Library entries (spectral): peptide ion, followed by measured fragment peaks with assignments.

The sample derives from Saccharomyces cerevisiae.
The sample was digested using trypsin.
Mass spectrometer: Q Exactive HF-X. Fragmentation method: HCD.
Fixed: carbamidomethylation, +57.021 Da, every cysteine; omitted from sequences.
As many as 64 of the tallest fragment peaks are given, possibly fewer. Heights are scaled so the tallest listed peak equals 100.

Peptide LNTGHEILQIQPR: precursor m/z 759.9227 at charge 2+
110.07,"35" [H immonium]
136.08,"21"
143.89,"14"
147.11,"15"
164.68,"16"
167.05,"23"
170.02,"14"
191.21,"14"
193.10,"65"
211.11,"18" [b2-17]
214.41,"94"
214.43,"55"
216.10,"19" [internal NT]
225.04,"19"
228.13,"30" [b2]
237.80,"15"
239.09,"32"
244.09,"20"
255.15,"31" [y2-17]
267.11,"17" [internal HE]
272.17,"53" [y2]
299.06,"99"
300.06,"41"
300.20,"29"
306.18,"42"
351.71,"16"
355.07,"20"
359.03,"44"
400.23,"48" [y3]
404.83,"16"
404.89,"22"
415.03,"22"
417.03,"16"
495.27,"36" [a5]
513.32,"35" [y4]
523.27,"24" [b5]
557.24,"19"
567.32,"58" [y9^2]
567.82,"29"
595.83,"31" [y10^2]
635.28,"19" [b6-17]
637.35,"25" [y11-18^2]
641.37,"54" [y5]
646.36,"49" [y11^2]
652.30,"54" [b6]
703.38,"38" [y12^2]
708.86,"37"
742.40,"26"
750.91,"24" [precursor-18^2]
751.41,"41" [precursor-17^2]
754.46,"98" [y6]
765.38,"35" [b7]
867.54,"100" [y7]
943.45,"42"
996.58,"93" [y8]
1028.26,"19"
1133.64,"31" [y9]
1177.56,"33"
1186.48,"34"
1291.71,"24" [y11]
How sure: 99%

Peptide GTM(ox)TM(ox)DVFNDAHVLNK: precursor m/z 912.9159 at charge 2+
129.10,"15" [y1-18]
130.09,"8" [y1-17]
147.11,"29" [y1]
167.08,"8"
194.49,"9"
215.11,"52"
226.12,"8"
231.08,"8" [internal TM(ox)-18]
244.13,"15" [y2-17]
249.09,"21" [internal TM(ox)]
261.16,"79" [y2]
288.10,"17" [b3-18]
306.11,"17" [b3]
374.24,"71" [y3]
389.15,"11" [b4-18]
404.21,"11"
407.16,"12" [b4]
463.18,"11" [internal TM(ox)DV]
473.31,"39" [y4]
511.15,"19"
536.18,"16" [b5-18]
563.32,"9"
585.24,"11"
587.22,"12"
610.37,"32" [y5]
642.25,"10"
651.21,"23" [b6-18]
668.27,"11"
669.22,"14" [b6]
681.41,"35" [y6]
684.32,"26"
685.30,"9"
686.28,"16"
704.29,"12" [b7-64]
750.28,"15" [b7-18]
760.36,"11" [y13^2]
768.29,"10" [b7]
796.43,"15" [y7]
797.41,"17"
801.87,"12"
848.91,"14"
849.41,"17"
863.90,"10"
871.91,"15"
872.42,"23"
880.91,"11"
881.41,"32"
894.91,"17"
895.39,"15"
904.40,"13" [precursor-17^2]
905.42,"9"
910.48,"49" [y8]
1057.54,"100" [y9]
1156.60,"34" [y10]
1271.65,"45" [y11]
1272.63,"30"
1288.52,"12"
1352.52,"11" [b12]
1354.66,"16"
1388.57,"10"
1418.67,"20" [y12]
1455.70,"18"
1519.73,"20" [y13]
1521.70,"14"
How sure: 99%

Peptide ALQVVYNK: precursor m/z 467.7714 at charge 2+
70.07,"8"
72.08,"18" [V immonium]
84.04,"10" [Q-17 immonium]
84.08,"13" [K-17 immonium]
86.10,"83" [L/I immonium]
101.07,"49" [Q immonium]
102.06,"7"
110.07,"5"
112.09,"5"
115.09,"16"
120.08,"10"
129.10,"31" [y1-18]
133.04,"8"
136.08,"44" [Y immonium]
143.08,"9"
147.11,"17" [y1]
149.67,"5"
157.13,"100" [a2]
175.12,"12"
183.11,"7"
185.13,"33" [b2]
199.14,"5" [internal VV]
200.14,"7" [internal QV-28]
204.13,"7"
215.05,"9"
215.08,"17"
215.11,"6"
215.43,"6"
215.45,"9"
215.47,"7"
228.13,"11" [internal QV]
230.15,"7"
235.95,"5"
241.08,"4"
242.15,"5" [internal LQ]
244.13,"8" [y2-17]
251.06,"7"
261.16,"28" [y2]
270.14,"6"
283.03,"15"
294.15,"9"
295.15,"10"
296.14,"5"
310.18,"5"
313.19,"18" [b3]
364.03,"7"
366.71,"32"
402.23,"15"
403.24,"36"
403.62,"5"
406.21,"6"
406.72,"5"
415.22,"14"
423.22,"5"
424.22,"31" [y3]
450.24,"5"
459.74,"8"
523.29,"27" [y4]
530.47,"4"
571.36,"9"
622.36,"27" [y5]
733.39,"15" [y6-17]
750.41,"16" [y6]
751.43,"10"
How sure: 99%